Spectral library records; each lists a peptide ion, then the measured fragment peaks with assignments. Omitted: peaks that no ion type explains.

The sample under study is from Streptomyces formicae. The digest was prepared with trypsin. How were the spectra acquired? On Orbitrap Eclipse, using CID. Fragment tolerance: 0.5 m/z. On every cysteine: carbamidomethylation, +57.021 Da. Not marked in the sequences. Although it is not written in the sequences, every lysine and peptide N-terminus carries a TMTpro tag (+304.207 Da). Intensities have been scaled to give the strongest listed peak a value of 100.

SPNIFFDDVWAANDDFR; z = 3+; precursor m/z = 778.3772
392.3: 6% b1
432.2: 13% b5(2+)
437.2: 6% y3
505.8: 22% b6(2+)
552.2: 15% y4
620.9: 59% b8(2+)
666.3: 52% y5
667.1: 9% y5 M+1
670.3: 100% b9(2+)
716.5: 42% b4
717.4: 8% b4 M+1
720.3: 12% y6-NH3
737.3: 65% y6
738.3: 17% y6 M+1
763.4: 73% b10(2+)
798.9: 46% b11(2+)
808.4: 67% y7
834.4: 35% b12(2+)
863.4: 19% b5
864.4: 5% b5 M+1
948.9: 5% b14(2+)
977.4: 9% y8-NH3
978.4: 4% y8-NH3 M+1
994.4: 85% y8
995.4: 22% y8 M+1
1010.6: 5% b6
1093.4: 4% y9
1240.6: 17% b8
1241.5: 6% b8 M+1
1339.7: 26% b9
1340.6: 10% b9 M+1
1525.8: 4% b10
Match confidence: firm, 99%

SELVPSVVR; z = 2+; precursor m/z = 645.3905
257.1: 2% y2-NH3
392.2: 11% b1
521.2: 22% b2
540.4: 23% y5-NH3
541.2: 3% y5-NH3 M+1
557.3: 36% y5
558.4: 3% y5 M+1
634.4: 18% b3
636.4: 49% prec-H2O(2+)
656.4: 8% y6
733.5: 100% b4
734.4: 9% b4 M+1
769.4: 30% y7
770.5: 3% y7 M+1
898.6: 22% y8
998.6: 4% b7-H2O
1016.6: 12% b7
1115.7: 25% b8
1116.6: 6% b8 M+1
Match confidence: firm, 99%